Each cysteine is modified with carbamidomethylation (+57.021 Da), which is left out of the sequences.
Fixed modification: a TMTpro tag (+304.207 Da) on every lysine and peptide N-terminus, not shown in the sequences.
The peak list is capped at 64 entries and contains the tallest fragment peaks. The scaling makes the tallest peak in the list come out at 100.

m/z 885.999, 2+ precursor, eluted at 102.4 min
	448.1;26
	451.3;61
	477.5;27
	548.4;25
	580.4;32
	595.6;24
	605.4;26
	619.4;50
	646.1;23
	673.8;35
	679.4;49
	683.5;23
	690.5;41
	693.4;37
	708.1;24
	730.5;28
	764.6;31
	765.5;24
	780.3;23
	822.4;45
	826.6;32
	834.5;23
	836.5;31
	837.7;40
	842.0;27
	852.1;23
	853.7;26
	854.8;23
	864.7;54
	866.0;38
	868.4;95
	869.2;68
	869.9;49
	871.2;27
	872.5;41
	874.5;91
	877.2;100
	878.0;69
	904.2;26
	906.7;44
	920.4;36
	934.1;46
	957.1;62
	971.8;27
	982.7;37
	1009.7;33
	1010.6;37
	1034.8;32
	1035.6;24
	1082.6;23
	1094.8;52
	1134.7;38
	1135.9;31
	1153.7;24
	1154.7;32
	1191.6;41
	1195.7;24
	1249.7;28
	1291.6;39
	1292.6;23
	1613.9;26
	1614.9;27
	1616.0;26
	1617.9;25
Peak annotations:
mz,ion
451.3,y1+
477.5,b2+
548.4,a3+
580.4,y2+
693.4,y3+
764.6,y4+
877.2,precursor-H2O++
906.7,y6+
1191.6,b9+
1195.7,y8+
Rank 1: ATVCEAAALEK - high, 90%
PTMs: only the fixed ones
Theoretical neutral mass: 1769.9843 Da
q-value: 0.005
Protein: Palmitoyltransferase ZDHHC18 (ZDHHC18, Q9NUE0)
Residues: 153-163
Observed mass: 1769.983 Da

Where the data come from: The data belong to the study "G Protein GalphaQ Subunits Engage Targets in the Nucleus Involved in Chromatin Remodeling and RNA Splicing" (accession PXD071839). The sample material stems from Homo sapiens. Recorded for this sample: strain: HEK293A; material: cells; extract: streptavidin pulldown of biotinylated proteins; multiplexed conditions: Galphaq(Q209L)-TurboID, Galphaq(wild type)-TurboID, TurboID-CaaX control. The digestion used trypsin. Recorded with CID fragmentation (instrument: Orbitrap Fusion). MS2 resolution: low (0.5 m/z tolerance).